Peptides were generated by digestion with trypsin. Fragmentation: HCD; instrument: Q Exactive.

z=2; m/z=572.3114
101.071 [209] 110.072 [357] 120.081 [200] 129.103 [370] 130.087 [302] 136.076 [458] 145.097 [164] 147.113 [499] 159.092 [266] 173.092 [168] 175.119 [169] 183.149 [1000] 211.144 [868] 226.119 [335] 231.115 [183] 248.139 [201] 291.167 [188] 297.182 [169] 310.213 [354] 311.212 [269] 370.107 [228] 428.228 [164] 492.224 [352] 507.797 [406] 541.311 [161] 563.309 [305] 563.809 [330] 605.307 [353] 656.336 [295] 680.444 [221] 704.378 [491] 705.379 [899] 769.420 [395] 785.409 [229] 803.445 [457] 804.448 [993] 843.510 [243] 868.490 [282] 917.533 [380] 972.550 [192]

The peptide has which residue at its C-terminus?
Lysine (K).

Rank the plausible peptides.
QFVLDLHSGK
Estimated probability: 99%

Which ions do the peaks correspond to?
147.113,y1+
769.420,y7+
129.103,y1-H2O+
110.072,imm H
563.809,parent-H2O++ M+1
563.309,parent-H2O++
130.087,y1-NH3+
656.336,y6+
868.490,y8+
101.071,a1+
248.139,a2+
120.081,imm F
291.167,y3+
428.228,y4+
541.311,y5+
Further peaks fit a co-eluting peptide: GAPLVVIC[+57.0215]QGK (2+, m/z 571.32): b3+ 226.119, y4+ 492.224, y5+ 605.307, y6+ 704.378, y7+ 803.445